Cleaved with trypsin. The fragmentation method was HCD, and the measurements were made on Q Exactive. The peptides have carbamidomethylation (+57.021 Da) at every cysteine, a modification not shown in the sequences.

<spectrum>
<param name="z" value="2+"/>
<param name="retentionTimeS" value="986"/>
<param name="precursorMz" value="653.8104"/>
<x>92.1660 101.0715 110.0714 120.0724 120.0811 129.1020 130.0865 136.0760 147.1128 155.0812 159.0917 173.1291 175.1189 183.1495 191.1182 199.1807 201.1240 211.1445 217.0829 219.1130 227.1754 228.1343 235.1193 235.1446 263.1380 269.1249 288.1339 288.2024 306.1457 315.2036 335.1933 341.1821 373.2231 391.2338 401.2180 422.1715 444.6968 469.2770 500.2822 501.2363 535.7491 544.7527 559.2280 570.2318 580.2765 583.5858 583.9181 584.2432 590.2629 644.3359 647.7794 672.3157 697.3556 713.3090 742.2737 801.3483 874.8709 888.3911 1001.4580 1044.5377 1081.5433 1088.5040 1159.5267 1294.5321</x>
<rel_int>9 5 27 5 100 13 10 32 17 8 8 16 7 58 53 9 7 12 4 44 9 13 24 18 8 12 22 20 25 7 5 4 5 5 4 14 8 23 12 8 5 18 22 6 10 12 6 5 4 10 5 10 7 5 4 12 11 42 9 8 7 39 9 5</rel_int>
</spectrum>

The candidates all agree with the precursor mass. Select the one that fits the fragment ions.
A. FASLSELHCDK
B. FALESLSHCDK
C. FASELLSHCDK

Candidate A. The counts of b and y ions that match are 15 for A, 8 for B and 11 for C.

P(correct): 99%
Ion assignments: immonium H (110.0714), immonium F (120.0811), y1-H2O (129.1020), y1-NH3 (130.0865), y1 (147.1128), SL-CO internal (173.1291), a2 (191.1182), SL internal (201.1240), SE internal (217.0829), b2 (219.1130), b3-H2O (288.1339), b3 (306.1457), b4-H2O (401.2180), y3 (422.1715), y7++ (444.6968), y8++ (501.2363), y9-H2O++ (535.7491), y9++ (544.7527), y4 (559.2280), y10++ (580.2765), y5 (672.3157), y6 (801.3483), y7 (888.3911), y8 (1001.4580), y9 (1088.5040), y10 (1159.5267)